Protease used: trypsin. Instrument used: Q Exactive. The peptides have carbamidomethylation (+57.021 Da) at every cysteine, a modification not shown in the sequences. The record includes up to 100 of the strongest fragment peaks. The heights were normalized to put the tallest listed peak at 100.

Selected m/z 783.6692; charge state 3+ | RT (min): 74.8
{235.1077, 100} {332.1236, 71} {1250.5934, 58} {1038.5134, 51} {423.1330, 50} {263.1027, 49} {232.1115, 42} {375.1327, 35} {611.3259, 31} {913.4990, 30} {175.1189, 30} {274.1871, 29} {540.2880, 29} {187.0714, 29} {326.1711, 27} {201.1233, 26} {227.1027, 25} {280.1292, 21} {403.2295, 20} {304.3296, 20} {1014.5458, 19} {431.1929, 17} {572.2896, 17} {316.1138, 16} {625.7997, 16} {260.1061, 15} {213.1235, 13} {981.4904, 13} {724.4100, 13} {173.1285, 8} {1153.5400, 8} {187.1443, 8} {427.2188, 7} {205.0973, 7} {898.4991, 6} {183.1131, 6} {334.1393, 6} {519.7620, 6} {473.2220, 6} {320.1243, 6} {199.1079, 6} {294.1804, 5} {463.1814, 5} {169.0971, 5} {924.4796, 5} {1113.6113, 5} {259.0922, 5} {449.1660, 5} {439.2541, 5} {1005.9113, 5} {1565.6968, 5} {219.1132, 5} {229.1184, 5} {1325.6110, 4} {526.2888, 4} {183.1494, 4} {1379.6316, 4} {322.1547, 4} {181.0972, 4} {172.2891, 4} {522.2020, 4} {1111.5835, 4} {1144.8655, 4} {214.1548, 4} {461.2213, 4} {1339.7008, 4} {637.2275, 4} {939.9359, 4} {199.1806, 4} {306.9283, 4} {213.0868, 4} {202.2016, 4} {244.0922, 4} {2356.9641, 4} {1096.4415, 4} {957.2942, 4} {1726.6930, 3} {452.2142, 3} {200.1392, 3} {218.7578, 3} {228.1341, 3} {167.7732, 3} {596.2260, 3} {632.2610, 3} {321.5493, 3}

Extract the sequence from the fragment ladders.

With a charge of 3+, the precursor at m/z 783.6692 amounts to 2347.986 Da as a neutral molecule.

The y series goes from the C-terminus, and its starting value is water plus a proton (19.018):
y1 175.1189: +156.1011 = R
y2 274.1871: +99.0682 = V
y3 403.2295: +129.0424 = E
y4 540.2880: +137.0585 = H
y5 611.3259: +71.0379 = A
y6 724.4100: +113.0841 = L/I
y8 981.4904: +257.0804 = maybe C(+57.02) + P; order not shown
y9 1038.5134: +57.0230 = G
y10 1153.5400: +115.0266 = D
y11 1250.5934: +97.0534 = P
y12 1379.6316: +129.0382 = E
y? 1565.6968: +186.0652 = maybe W, or A + D, or E + G; order not shown
Taking the last y ion from MH+ leaves 783.30 = a gap, not read here

b-ion series, N-terminus onward, starting at 1.007 (a proton):
b2 263.1027: +262.0954 = maybe D + F, or M + M; order not shown
b3 423.1330: +160.0303 = C(+57.02)
b4 522.2020: +99.0690 = V
b5 637.2275: +115.0255 = D

Given the precursor mass, the b ion at 637.2275 and the y ion at 1565.6968 break bonds that are 147.08 apart: F

Together the steps give {262.0954}CVDF{186.0652}EPDG{257.0804}LAHEVR, with each open stretch written as its mass. Read L as L or I.

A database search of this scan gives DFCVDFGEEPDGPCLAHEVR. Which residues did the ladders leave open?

Gap 262.0954 -> DF (262.095)
Gap 186.0652 -> GE (186.064)
Gap 257.0804 -> PC(+57.02) (257.083)
The peptide's calculated mass is 2347.984 Da.

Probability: 0.99
Labelled peaks:
175.1189: y1+
187.0714: int GE
199.1079: int EP-CO
201.1233: int EV-CO
205.0973: int FG
213.0868: int PD
227.1027: int EP
229.1184: int EV
232.1115: int CV-CO
235.1077: a2+
259.0922: int EE
260.1061: int CV
263.1027: b2+
274.1871: y2+
316.1138: int GEE
320.1243: int DFG
334.1393: int FGE
375.1327: int CVD
403.2295: y3+
423.1330: b3+
449.1660: int DFGE
463.1814: int FGEE
519.7620: y9++
522.2020: b4+
540.2880: y4+
611.3259: y5+
625.7997: y11++
637.2275: b5+
724.4100: y6+
981.4904: y8+
1038.5134: y9+
1153.5400: y10+
1250.5934: y11+
1379.6316: y12+
1565.6968: y14+